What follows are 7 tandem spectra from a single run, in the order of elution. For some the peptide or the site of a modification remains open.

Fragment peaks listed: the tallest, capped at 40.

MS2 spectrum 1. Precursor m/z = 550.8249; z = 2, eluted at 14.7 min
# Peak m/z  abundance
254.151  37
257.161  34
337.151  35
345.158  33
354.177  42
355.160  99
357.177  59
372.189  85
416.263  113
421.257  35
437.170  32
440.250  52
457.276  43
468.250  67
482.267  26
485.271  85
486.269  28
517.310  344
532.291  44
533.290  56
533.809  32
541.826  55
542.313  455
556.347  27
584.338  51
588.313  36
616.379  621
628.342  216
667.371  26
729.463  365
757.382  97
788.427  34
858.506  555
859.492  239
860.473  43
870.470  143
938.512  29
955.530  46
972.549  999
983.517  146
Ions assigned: {"354.18": "b3-H2O", "355.16": "b3-NH3", "357.18": "int. NEI", "372.19": "b3", "416.26": "y4", "457.28": "a4", "468.25": "b4-NH3", "485.27": "b4", "517.31": "y5", "541.83": "prec-H2O++", "542.31": "prec-NH3++", "556.35": "a5", "584.34": "b5", "616.38": "y6", "729.46": "y7", "858.51": "y8", "955.53": "y9-NH3", "972.55": "y9"}
Top hit: KNEIVTGIAR (prob. 0.99)
Monoisotopic mass: 1099.6350 Da

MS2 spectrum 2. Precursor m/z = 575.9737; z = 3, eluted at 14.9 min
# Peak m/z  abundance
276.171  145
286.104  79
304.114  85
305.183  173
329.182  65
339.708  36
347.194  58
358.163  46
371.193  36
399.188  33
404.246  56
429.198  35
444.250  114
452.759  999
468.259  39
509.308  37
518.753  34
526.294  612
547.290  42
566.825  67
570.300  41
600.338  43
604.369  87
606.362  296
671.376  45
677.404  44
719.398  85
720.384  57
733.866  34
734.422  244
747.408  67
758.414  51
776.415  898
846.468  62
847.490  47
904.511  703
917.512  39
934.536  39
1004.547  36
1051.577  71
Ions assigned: no ion series assigned
Top hit: no confident match
A peptide near this m/z would explain some peaks: VFKGDSLVASK, 2+, precursor 575.83. Ions: y3 305.18, b5 547.29, y6 604.37, y7 719.40, b7 747.41, y8 776.42, b8 846.47, y9 904.51, b9 917.51, b10 1004.55, y10 1051.58

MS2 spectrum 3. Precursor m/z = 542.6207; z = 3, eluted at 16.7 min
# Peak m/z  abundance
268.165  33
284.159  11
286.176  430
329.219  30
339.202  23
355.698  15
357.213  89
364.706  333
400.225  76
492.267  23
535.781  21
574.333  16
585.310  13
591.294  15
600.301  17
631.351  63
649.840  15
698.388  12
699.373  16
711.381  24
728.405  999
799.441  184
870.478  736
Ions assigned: {"400.23": "y7++", "492.27": "y9++", "535.78": "y10++", "591.29": "y11-H2O++", "600.30": "y11++", "649.84": "y12++", "699.37": "y13++", "799.44": "y7"}
Top hit: EVVVESPSHAITTTR (prob. 0.80); EVVVESPSAHITTTR (prob. 0.05)
The peaks leave doubt about the order of one residue pair.
Likely also present: TIAAPGSQLAR, 2+, precursor 542.81. Ions: b3 286.18, b4 357.21, y5 574.33, y6 631.35, y7 728.41, y9 870.48

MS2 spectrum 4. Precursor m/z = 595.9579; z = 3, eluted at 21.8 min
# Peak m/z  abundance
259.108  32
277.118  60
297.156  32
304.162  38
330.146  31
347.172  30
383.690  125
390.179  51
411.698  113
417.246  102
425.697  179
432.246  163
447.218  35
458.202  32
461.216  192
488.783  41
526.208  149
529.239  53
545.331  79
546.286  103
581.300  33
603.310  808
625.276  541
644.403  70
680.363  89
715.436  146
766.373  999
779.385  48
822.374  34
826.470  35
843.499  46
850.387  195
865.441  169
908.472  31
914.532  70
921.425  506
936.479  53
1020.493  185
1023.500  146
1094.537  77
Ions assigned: {"297.16": "int. PGAA", "304.16": "y2", "383.69": "y6++", "390.18": "b7++", "417.25": "y3", "425.70": "b8++", "461.22": "b9++", "526.21": "b4", "546.29": "y4", "581.30": "y11++", "603.31": "y5", "625.28": "b5", "766.37": "y6", "850.39": "b8", "865.44": "y7", "921.43": "b9", "936.48": "y8", "1020.49": "b10"}
Top hit: C[Carbamidomethyl]VEHVPGAAVYGELER (prob. 0.99)
Monoisotopic mass: 1784.8516 Da

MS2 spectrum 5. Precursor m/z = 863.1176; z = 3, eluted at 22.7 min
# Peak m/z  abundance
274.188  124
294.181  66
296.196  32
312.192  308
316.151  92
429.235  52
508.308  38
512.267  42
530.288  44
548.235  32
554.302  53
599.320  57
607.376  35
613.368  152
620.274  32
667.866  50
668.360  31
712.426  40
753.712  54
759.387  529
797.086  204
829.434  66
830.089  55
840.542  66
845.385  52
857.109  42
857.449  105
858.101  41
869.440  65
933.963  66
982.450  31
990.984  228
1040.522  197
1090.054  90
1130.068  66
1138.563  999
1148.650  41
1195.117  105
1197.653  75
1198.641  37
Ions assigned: {"274.19": "y2", "294.18": "b3-H2O", "296.20": "int. PVV", "312.19": "b3", "508.31": "b5", "607.38": "b6", "613.37": "y5", "667.87": "y12++", "712.43": "y6", "759.39": "y21+++", "797.09": "y22+++", "829.43": "y23+++", "840.54": "y7", "857.11": "prec-H2O+++", "857.45": "prec-NH3+++", "869.44": "y16++", "933.96": "y17++", "982.45": "y18-NH3++", "990.98": "y18++", "1040.52": "y19++", "1090.05": "y20++", "1130.07": "y21-NH3++", "1138.56": "y21++", "1195.12": "y22++", "1197.65": "y11"}
Top hit: TPLPVVNEC[Carbamidomethyl]ATAHGGQDKVPLEVR (prob. 0.99)
Monoisotopic mass: 2586.3224 Da

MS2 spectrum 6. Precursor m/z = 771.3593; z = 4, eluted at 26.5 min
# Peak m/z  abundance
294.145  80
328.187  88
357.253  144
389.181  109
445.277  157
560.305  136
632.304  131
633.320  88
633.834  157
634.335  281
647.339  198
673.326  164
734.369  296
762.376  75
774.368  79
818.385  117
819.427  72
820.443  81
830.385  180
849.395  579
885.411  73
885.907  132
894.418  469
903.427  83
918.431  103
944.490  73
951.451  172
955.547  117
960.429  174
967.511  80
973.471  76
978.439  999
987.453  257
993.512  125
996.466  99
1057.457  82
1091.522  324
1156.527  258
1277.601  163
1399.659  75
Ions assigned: {"389.18": "int. PYQ", "445.28": "y4", "560.31": "y5", "647.34": "y6", "734.37": "y7", "830.39": "b15-H2O++", "849.40": "y8", "894.42": "b16-H2O++", "903.43": "b16++", "918.43": "y24+++", "951.45": "y25+++", "960.43": "y9-H2O", "978.44": "y9", "987.45": "b17-H2O++", "996.47": "b17++", "1057.46": "b10-H2O", "1091.52": "y10", "1156.53": "b11-H2O", "1277.60": "y11", "1399.66": "b13-H2O"}
Top hit: ETVDTYHGTAVKDPYQWLEDSSDAQVK (prob. 0.90)
Monoisotopic mass: 3081.4203 Da

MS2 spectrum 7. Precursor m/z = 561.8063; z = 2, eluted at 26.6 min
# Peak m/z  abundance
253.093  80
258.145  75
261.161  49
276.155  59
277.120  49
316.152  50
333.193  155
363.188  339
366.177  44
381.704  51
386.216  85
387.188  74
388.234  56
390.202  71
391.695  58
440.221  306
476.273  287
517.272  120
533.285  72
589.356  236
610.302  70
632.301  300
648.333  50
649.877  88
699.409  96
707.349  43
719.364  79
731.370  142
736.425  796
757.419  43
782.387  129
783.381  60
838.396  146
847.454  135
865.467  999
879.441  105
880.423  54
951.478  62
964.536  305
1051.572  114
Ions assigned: {"258.15": "b3", "261.16": "int. FI", "276.16": "y2", "277.12": "int. EF", "316.15": "int. SVE", "363.19": "y3", "387.19": "b4", "390.20": "int. EFI", "476.27": "y4", "589.36": "y5", "736.43": "y6", "847.45": "b8", "865.47": "y7", "964.54": "y8", "1051.57": "y9"}
Top hit: ASVEFILSEK (prob. 0.99)
Monoisotopic mass: 1121.5968 Da

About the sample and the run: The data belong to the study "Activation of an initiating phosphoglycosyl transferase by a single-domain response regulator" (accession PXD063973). The sample originates from Myxococcus xanthus DK 1622. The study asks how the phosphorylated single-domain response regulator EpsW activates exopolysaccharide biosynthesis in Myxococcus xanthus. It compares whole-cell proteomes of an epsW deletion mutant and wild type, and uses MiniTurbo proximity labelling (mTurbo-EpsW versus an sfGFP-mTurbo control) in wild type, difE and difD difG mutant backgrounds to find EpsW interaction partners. Conditions of this sample: strain: DK1622 background; material: cells. Peptides were generated by digestion with trypsin. Spectra were acquired by HCD fragmentation; the instrument was Orbitrap Exploris 480.